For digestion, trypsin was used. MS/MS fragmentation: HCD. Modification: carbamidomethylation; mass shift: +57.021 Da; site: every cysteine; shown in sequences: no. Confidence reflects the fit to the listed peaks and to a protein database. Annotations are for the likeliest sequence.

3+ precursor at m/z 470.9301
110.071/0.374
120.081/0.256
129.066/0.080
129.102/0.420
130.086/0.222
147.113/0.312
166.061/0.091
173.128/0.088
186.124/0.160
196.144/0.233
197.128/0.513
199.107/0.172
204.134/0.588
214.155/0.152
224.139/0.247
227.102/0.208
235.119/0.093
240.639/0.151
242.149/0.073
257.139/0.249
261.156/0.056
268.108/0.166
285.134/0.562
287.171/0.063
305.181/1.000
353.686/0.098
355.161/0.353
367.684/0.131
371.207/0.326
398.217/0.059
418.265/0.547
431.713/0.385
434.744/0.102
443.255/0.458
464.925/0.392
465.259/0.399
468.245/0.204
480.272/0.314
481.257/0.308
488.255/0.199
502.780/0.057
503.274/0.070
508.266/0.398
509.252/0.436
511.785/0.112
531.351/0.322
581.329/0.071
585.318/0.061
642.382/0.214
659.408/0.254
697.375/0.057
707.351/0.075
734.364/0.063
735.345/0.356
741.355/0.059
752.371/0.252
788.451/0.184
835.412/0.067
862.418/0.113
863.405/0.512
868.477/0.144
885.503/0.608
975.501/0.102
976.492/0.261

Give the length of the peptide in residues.
12 residues long.

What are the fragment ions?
[(147.113, "y1"), (204.134, "y2"), (305.181, "y3"), (418.265, "y4"), (531.351, "y5"), (659.408, "y6"), (788.451, "y7"), (885.503, "y8"), (443.255, "y8²⁺"), (511.785, "y9²⁺"), (585.318, "y10²⁺"), (242.149, "b2"), (752.371, "b6"), (129.102, "y1-H2O"), (130.086, "y1-NH3"), (186.124, "y2-H2O"), (287.171, "y3-H2O"), (642.382, "y6-NH3"), (868.477, "y8-NH3"), (434.744, "y8-NH3²⁺"), (502.780, "y9-H2O²⁺"), (503.274, "y9-NH3²⁺"), (224.139, "b2-H2O"), (371.207, "b3-H2O"), (508.266, "b4-H2O"), (509.252, "b4-NH3"), (734.364, "b6-H2O"), (735.345, "b6-NH3"), (367.684, "b6-H2O²⁺"), (862.418, "b7-H2O"), (863.405, "b7-NH3"), (431.713, "b7-H2O²⁺"), (975.501, "b8-H2O"), (976.492, "b8-NH3"), (488.255, "b8-H2O²⁺"), (214.155, "a2"), (464.925, "precursor-H2O³⁺"), (199.107, "internal-PE-CO"), (227.102, "internal-PE"), (235.119, "internal-HP"), (257.139, "internal-FH-CO"), (285.134, "internal-FH"), (355.161, "internal-PEQ"), (398.217, "internal-LFH"), (468.245, "internal-PEQL"), (581.329, "internal-PEQLI"), (110.071, "Imm-H"), (120.081, "Imm-F"), (465.259, "precursor-H2O³⁺ iso1")]

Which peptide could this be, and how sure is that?
#1 QLFHPEQLITGK | strong
#2 QIFHPEQLITGK | very weak

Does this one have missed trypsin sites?
No missed cleavages.

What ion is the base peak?
That's y3 at m/z 305.181, in other words the last 3 residues (TGK), charge 1+.

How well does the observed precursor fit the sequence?
The theoretical m/z is 470.9295, which gives an error of +1.3 ppm.

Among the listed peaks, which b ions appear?
b2 and b6.